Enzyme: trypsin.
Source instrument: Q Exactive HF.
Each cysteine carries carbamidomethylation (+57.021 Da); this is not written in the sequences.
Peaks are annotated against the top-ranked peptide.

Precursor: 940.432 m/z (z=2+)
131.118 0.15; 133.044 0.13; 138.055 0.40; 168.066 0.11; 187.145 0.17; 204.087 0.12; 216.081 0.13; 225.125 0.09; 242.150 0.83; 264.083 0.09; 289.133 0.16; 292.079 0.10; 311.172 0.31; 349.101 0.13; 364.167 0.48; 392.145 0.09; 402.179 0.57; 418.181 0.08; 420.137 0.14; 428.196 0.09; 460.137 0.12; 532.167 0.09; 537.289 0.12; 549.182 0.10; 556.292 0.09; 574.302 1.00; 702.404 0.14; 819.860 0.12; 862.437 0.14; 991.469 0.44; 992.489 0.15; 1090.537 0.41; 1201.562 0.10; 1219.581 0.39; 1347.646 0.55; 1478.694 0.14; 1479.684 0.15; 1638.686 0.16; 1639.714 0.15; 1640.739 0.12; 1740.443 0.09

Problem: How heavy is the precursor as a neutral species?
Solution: The neutral mass is 1878.849 Da, from (m/z − 1.00728) × 2.

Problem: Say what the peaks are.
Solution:
- y3, 364.167
- y5, 574.302
- y6, 702.404
- y7, 862.437
- y8, 991.469
- y9, 1090.537
- y10, 1219.581
- y12, 1347.646
- y13, 1478.694
- y14, 1638.686
- y14^2+, 819.860
- b2, 242.150
- b3, 402.179
- y2-H2O, 289.133
- y10-H2O, 1201.562
- b2-NH3, 225.125
- internal CM-CO, 264.083
- internal CM, 292.079
- internal CMG, 349.101
- internal QCM, 420.137
- internal PIGC, 428.196
- Imm-C(cam), 133.044

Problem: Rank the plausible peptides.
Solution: LQCMGAEVECKPIGCK (prob. 99%)

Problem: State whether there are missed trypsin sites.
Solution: It has none.

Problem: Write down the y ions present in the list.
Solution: y3, y5, y6, y7, y8, y9, y10, y12, y13 and y14.

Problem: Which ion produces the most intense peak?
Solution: Peak m/z 574.302 -> y5: the last 5 residues (PIGCK), charge 1+.